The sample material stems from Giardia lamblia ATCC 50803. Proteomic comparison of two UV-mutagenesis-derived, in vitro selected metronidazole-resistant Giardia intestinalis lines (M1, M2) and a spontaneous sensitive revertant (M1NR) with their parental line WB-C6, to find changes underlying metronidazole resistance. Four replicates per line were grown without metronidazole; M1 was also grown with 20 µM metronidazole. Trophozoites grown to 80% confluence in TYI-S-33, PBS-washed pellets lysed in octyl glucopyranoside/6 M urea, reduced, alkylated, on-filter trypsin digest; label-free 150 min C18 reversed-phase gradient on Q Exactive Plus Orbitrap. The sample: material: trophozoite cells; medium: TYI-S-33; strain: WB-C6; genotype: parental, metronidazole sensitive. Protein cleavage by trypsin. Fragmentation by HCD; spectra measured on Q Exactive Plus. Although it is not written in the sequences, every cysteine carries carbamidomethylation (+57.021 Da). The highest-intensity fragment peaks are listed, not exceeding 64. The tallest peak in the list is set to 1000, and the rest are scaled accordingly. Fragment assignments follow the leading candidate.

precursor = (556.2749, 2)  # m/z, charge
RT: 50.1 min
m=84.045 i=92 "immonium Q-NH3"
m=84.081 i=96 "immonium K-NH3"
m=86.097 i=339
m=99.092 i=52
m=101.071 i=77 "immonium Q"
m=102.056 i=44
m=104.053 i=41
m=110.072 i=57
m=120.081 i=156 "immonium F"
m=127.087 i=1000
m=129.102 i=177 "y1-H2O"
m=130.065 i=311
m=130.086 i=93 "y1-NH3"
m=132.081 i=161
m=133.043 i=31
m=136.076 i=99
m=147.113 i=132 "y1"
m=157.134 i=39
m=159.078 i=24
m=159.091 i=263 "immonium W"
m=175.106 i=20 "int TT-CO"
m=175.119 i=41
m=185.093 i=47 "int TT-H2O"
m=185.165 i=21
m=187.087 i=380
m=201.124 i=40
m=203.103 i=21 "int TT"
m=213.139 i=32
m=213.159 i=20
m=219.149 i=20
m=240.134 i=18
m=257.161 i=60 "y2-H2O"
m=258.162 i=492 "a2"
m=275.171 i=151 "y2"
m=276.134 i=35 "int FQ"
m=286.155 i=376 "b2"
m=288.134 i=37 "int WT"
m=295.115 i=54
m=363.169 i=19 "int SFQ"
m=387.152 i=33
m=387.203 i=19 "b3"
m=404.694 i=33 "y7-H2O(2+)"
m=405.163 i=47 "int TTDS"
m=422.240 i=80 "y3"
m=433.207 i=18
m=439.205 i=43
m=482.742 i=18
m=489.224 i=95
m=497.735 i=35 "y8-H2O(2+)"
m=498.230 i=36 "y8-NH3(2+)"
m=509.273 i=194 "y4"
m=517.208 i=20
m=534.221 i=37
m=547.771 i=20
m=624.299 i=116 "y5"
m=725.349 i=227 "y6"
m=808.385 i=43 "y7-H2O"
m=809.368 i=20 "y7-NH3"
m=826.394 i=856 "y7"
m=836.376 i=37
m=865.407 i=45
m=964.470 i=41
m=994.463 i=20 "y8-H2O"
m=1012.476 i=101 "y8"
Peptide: VWTTDSFQK
Certainty: 99%
Precursor mass error: +0.6 ppm
Share of listed intensity explained: 56%
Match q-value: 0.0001
Protein's organism: Giardia intestinalis
Observed mass: 1110.535 Da
Residues whose order the peaks leave open: none